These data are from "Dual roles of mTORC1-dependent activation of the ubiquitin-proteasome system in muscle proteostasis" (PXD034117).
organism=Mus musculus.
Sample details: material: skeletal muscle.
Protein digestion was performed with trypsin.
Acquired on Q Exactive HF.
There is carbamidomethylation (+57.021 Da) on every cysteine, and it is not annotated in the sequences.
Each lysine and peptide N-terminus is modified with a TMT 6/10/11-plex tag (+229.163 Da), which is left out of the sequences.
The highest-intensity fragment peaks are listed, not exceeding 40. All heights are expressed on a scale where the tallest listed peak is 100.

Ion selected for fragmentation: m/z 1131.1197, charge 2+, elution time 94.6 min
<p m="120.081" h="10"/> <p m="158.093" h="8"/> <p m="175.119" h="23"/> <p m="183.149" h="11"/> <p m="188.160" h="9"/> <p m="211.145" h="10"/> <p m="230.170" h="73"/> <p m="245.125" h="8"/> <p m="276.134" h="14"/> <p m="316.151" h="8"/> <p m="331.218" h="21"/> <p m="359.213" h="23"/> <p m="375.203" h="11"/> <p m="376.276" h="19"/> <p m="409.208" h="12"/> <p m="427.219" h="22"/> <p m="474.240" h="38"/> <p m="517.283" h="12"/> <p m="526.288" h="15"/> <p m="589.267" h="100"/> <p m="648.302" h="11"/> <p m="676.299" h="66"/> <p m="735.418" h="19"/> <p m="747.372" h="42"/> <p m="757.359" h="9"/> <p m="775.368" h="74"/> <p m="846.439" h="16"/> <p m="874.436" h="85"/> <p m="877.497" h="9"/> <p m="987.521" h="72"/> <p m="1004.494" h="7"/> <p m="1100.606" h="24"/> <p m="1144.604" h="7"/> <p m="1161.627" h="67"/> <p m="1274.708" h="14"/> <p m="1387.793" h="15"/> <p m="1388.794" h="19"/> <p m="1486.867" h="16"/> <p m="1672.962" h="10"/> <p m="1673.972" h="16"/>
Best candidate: EDDSVVLIPLSEVFQVSR
Conf.: high
Close rivals: none
Mods: only the fixed ones
Elemental formula: C98[13C]4H166N23[15N]O33
Calculated monoisotopic mass: 2260.2154 Da
Precursor mass error: +4.2 ppm
Bond coverage: 10 of 17
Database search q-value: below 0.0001
Order taken from the database: P9-E12, V13-S17
What each peak is: 120.081 = immonium F, 158.093 = y1-NH3, 175.119 = y1, 183.149 = internal-IP-CO, 211.145 = internal-IP, 230.170 = cleaved tag, 245.125 = y2-NH3, 276.134 = internal-FQ, 316.151 = internal-SEV, 331.218 = a1, 359.213 = b1, 375.203 = internal-VFQ, 427.219 = internal-PLSE, 474.240 = b2, 526.288 = internal-PLSEV, 589.267 = b3, 648.302 = a4, 676.299 = b4, 735.418 = y6, 747.372 = a5, 757.359 = b5-H2O, 775.368 = b5, 846.439 = a6, 874.436 = b6, 987.521 = b7, 1100.606 = b8, 1144.604 = y10-NH3, 1161.627 = y10, 1274.708 = y11, 1387.793 = y12, 1388.794 = y12 13C, 1486.867 = y13, 1672.962 = y15, 1673.972 = y15 13C